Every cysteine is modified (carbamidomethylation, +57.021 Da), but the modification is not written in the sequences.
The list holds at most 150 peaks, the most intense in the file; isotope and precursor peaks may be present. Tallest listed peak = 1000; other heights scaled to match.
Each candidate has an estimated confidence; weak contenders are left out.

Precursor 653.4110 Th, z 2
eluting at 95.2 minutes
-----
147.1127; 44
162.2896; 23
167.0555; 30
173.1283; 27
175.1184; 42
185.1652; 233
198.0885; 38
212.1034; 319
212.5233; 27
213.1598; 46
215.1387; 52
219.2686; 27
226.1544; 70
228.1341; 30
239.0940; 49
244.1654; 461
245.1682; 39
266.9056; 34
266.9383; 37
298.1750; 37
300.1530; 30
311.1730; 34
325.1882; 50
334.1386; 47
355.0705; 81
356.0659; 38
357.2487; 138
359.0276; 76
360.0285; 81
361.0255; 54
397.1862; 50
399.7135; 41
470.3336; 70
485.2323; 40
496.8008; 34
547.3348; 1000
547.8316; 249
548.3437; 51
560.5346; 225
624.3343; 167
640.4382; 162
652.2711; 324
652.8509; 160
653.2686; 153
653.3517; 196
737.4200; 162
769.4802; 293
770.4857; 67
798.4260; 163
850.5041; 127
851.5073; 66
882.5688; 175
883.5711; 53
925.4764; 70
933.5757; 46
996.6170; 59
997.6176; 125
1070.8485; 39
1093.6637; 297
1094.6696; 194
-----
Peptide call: VLPNIQ[Deamidated]AVLLPK
Reliability: near certain, 99%
Molecular formula: C62H108N14O16
Theoretical neutral mass: 1304.8068 Da
Precursor error: +0.5 ppm
Explained intensity: 62%
Cleavages seen: 10 of 11
Neutral mass: 1304.807 Da
Residues whose order the peaks leave open: V1-L2
Matched peaks: 147.1127 y1, 185.1652 a2, 212.1034 internal PN, 213.1598 b2, 226.1544 y2-18, 228.1341 internal NI, 244.1654 y2, 245.1682 y2 iso1, 300.1530 internal Q[Deamidated]AV, 325.1882 internal LPN, 357.2487 y3, 470.3336 y4, 547.3348 y10^2+, 547.8316 y10^2+ iso1, 624.3343 internal PNIQ[Deamidated]AV, 640.4382 y6, 737.4200 b7, 769.4802 y7, 770.4857 y7 iso1, 882.5688 y8, 883.5711 y8 iso1, 996.6170 y9, 1093.6637 y10, 1094.6696 y10 iso1

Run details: Sample from Homo sapiens. Sample conditions: strain: NB4; material: cells; medium: RPMI-1640; method: label-free nanoLC-MS/MS, Q Exactive, Top10 HCD. Fragmentation was carried out by HCD.